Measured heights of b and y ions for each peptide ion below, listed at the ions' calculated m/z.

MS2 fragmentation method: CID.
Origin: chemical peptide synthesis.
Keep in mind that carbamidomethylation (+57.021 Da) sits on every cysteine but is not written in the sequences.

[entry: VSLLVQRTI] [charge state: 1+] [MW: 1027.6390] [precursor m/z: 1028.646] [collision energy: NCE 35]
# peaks
300.192;20 [b3]
389.251;61 [y3]
413.276;227 [b4]
512.344;148 [b5]
517.309;74 [y4]
616.378;85 [y5]
640.403;79 [b6]
729.462;89 [y6]
796.504;1000 [b7]
842.546;116 [y7]
897.552;447 [b8]
929.578;39 [y8]

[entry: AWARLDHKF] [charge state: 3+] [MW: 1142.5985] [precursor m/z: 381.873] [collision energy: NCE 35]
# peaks
147.594;1 [y2(2+)]
166.086;26 [y1]
216.124;29 [y3(2+)]
243.135;9 [b4(2+)]
258.124;238 [b2]
273.637;2 [y4(2+)]
294.181;22 [y2]
299.677;13 [b5(2+)]
329.161;7 [b3]
330.179;2 [y5(2+)]
357.190;18 [b6(2+)]
408.230;35 [y6(2+)]
425.720;27 [b7(2+)]
431.240;75 [y3]
443.748;1000 [y7(2+)]
485.262;2 [b4]
489.767;67 [b8(2+)]
536.788;343 [y8(2+)]
546.267;4 [y4]
598.346;7 [b5]
659.351;4 [y5]
713.373;18 [b6]
815.452;1 [y6]
850.432;1 [b7]
886.489;1 [y7]

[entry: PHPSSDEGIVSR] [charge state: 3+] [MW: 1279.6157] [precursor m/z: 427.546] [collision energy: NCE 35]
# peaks
175.119;15 [y1]
181.113;26 [y3(2+)]
210.106;1 [b4(2+)]
235.119;30 [b2]
237.655;41 [y4(2+)]
262.151;172 [y2]
266.166;68 [y5(2+)]
311.135;87 [b6(2+)]
330.687;14 [y6(2+)]
332.172;1 [b3]
361.219;1000 [y3]
375.656;308 [b7(2+)]
388.201;7 [y7(2+)]
404.167;184 [b8(2+)]
419.204;26 [b4]
460.709;516 [b9(2+)]
474.303;87 [y4]
475.233;23 [y9(2+)]
506.236;10 [b5]
510.243;181 [b10(2+)]
523.759;50 [y10(2+)]
531.325;185 [y5]
553.759;46 [b11(2+)]
621.263;34 [b6]
660.367;16 [y6]
750.305;80 [b7]
775.394;1 [y7]
807.327;250 [b8]
862.427;1 [y8]
920.411;36 [b9]

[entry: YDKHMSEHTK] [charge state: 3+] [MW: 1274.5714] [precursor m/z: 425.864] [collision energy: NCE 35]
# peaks
147.113;103 [y1]
204.100;77 [b3(2+)]
248.160;330 [y2]
279.098;143 [b2]
338.150;118 [b5(2+)]
366.671;577 [y6(2+)]
385.219;175 [y3]
407.193;559 [b3]
435.200;815 [y7(2+)]
499.248;855 [y8(2+)]
514.262;206 [y4]
514.716;206 [b8(2+)]
544.251;41 [b4]
556.761;1000 [y9(2+)]
565.240;943 [b9(2+)]
601.294;530 [y5]
732.334;194 [y6]
869.393;61 [y7]
891.367;61 [b7]

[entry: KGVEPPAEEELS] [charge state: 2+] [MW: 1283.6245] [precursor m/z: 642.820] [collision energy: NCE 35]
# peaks
219.134;299 [y2]
285.192;47 [b3]
340.192;16 [b7(2+)]
348.177;59 [y3]
404.714;34 [b8(2+)]
414.235;1000 [b4]
469.235;153 [b9(2+)]
477.219;195 [y4]
511.287;219 [b5]
533.756;340 [b10(2+)]
606.262;191 [y5]
608.340;319 [b6]
677.299;13 [y6]
679.377;92 [b7]
774.352;128 [y7]
808.420;178 [b8]
871.404;561 [y8]
937.463;122 [b9]
1000.447;45 [y9]
1066.505;564 [b10]
1156.537;20 [y11]

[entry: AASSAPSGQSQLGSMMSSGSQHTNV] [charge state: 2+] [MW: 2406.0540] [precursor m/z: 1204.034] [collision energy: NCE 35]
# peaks
388.183;10 [b5]
470.236;22 [y4]
485.235;1 [b6]
572.267;7 [b7]
598.294;14 [y5]
629.289;5 [b8]
685.326;29 [y6]
718.319;2 [y14(2+)]
742.348;60 [y7]
757.348;19 [b9]
782.348;1 [y15(2+)]
825.864;4 [y16(2+)]
829.380;87 [y8]
844.380;26 [b10]
889.893;6 [y17(2+)]
916.412;190 [y9]
918.404;14 [y18(2+)]
961.920;2 [y19(2+)]
972.438;32 [b11]
1010.447;1000 [y20(2+)]
1037.949;37 [b22(2+)]
1045.965;224 [y21(2+)]
1047.452;162 [y10]
1085.522;105 [b12]
1088.473;35 [b23(2+)]
1089.481;90 [y22(2+)]
1132.997;171 [y23(2+)]
1142.544;35 [b13]
1145.495;118 [b24(2+)]
1168.516;19 [y24(2+)]
1178.493;97 [y11]
1229.576;25 [b14]
1265.525;65 [y12]
1322.546;296 [y13]
1360.616;44 [b15]
1435.630;127 [y14]
1491.657;74 [b16]
1563.689;45 [y15]
1578.689;35 [b17]
1650.721;135 [y16]
1665.721;33 [b18]
1722.742;10 [b19]
1778.780;14 [y17]
1809.774;12 [b20]
1835.801;54 [y18]
1922.833;8 [y19]
1937.833;19 [b21]

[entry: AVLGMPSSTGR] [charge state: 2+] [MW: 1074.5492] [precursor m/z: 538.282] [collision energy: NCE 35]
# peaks
171.113;43 [b2]
175.119;3 [y1]
232.140;12 [y2]
254.130;1 [y5(2+)]
284.197;77 [b3]
302.656;36 [y6(2+)]
333.188;11 [y3]
341.218;74 [b4]
396.687;200 [y8(2+)]
420.220;14 [y4]
453.229;781 [y9(2+)]
472.259;722 [b5]
502.763;17 [y10(2+)]
507.252;33 [y5]
569.312;13 [b6]
604.305;1000 [y6]
656.344;9 [b7]
735.345;136 [y7]
743.376;8 [b8]
792.367;413 [y8]
844.423;11 [b9]
901.445;3 [b10]
905.451;180 [y9]
1004.519;1 [y10]

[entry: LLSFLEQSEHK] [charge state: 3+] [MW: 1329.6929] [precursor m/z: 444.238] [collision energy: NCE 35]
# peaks
142.589;9 [y2(2+)]
147.113;19 [y1]
207.111;30 [y3(2+)]
227.175;1000 [b2]
250.627;13 [y4(2+)]
284.172;32 [y2]
314.207;124 [b3]
314.656;124 [y5(2+)]
379.177;33 [y6(2+)]
413.214;21 [y3]
435.719;213 [y7(2+)]
461.276;12 [b4]
500.246;83 [y4]
574.360;22 [b5]
592.801;33 [b10(2+)]
609.312;816 [y10(2+)]
628.305;69 [y5]
703.403;39 [b6]
757.348;53 [y6]
831.461;3 [b7]
870.432;43 [y7]
1017.500;9 [y8]
1047.536;2 [b9]

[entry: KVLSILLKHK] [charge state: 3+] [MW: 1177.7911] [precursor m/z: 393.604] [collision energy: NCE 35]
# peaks
147.113;78 [y1]
171.131;9 [b3(2+)]
206.637;7 [y3(2+)]
228.171;26 [b2]
263.179;37 [y4(2+)]
271.189;5 [b5(2+)]
284.172;68 [y2]
319.721;65 [y5(2+)]
341.255;12 [b3]
376.263;76 [y6(2+)]
384.273;202 [b7(2+)]
412.267;57 [y3]
419.779;47 [y7(2+)]
428.287;23 [b4]
448.321;13 [b8(2+)]
476.321;216 [y8(2+)]
516.850;697 [b9(2+)]
525.855;1000 [y9(2+)]
541.371;118 [b5]
638.435;39 [y5]
654.455;45 [b6]
751.519;15 [y6]
767.539;33 [b7]
838.551;9 [y7]
895.634;16 [b8]

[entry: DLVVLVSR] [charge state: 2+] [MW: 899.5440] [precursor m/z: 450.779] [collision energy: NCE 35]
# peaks
175.119;46 [y1]
229.118;375 [b2]
262.151;144 [y2]
287.190;2 [y5(2+)]
328.187;595 [b3]
336.724;78 [y6(2+)]
361.219;295 [y3]
393.266;1 [y7(2+)]
427.255;326 [b4]
474.303;381 [y4]
540.339;259 [b5]
573.372;1000 [y5]
639.408;143 [b6]
672.440;503 [y6]
726.440;65 [b7]

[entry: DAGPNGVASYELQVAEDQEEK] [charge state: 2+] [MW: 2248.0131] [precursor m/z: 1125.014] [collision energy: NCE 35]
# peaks
341.146;1 [b4]
405.198;23 [y3]
455.188;22 [b5]
512.210;15 [b6]
533.257;109 [y4]
611.278;142 [b7]
648.284;220 [y5]
659.312;3 [y11(2+)]
682.315;104 [b8]
769.348;81 [b9]
777.326;321 [y6]
784.360;5 [y13(2+)]
848.363;935 [y7]
869.413;5 [y15(2+)]
932.411;124 [b10]
947.432;444 [y8]
954.945;6 [y17(2+)]
1031.982;1000 [y19(2+)]
1061.453;164 [b11]
1067.500;50 [y20(2+)]
1075.490;378 [y9]
1174.537;164 [b12]
1188.574;388 [y10]
1302.596;181 [b13]
1317.617;508 [y11]
1401.664;400 [b14]
1472.702;145 [b15]
1480.680;292 [y12]
1567.712;536 [y13]
1601.744;125 [b16]
1638.749;714 [y14]
1716.771;67 [b17]
1737.818;42 [y15]
1794.839;94 [y16]
1844.830;48 [b18]
1908.882;12 [y17]
1973.872;20 [b19]

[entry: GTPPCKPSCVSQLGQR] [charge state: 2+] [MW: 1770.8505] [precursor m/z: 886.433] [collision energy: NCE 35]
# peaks
303.178;1 [y2]
353.182;1 [b4]
360.199;5 [y3]
413.200;3 [b8(2+)]
473.283;4 [y4]
474.240;2 [y8(2+)]
493.215;1 [b9(2+)]
513.213;4 [b5]
517.756;1 [y9(2+)]
566.282;3 [y10(2+)]
586.265;1 [b11(2+)]
601.342;4 [y5]
630.330;6 [y11(2+)]
641.308;7 [b6]
650.295;1 [b12(2+)]
688.374;16 [y6]
706.837;3 [b13(2+)]
710.345;12 [y12(2+)]
735.347;2 [b14(2+)]
738.360;4 [b7]
758.872;33 [y13(2+)]
787.442;9 [y7]
799.377;10 [b15(2+)]
807.398;1000 [y14(2+)]
825.392;6 [b8]
857.922;15 [y15(2+)]
947.473;7 [y8]
985.423;3 [b9]
1034.505;7 [y9]
1084.491;9 [b10]
1131.557;192 [y10]
1171.523;3 [b11]
1259.652;18 [y11]
1299.582;5 [b12]
1412.666;9 [b13]
1419.683;7 [y12]
1469.688;2 [b14]
1516.736;52 [y13]
1597.746;6 [b15]
1613.789;1 [y14]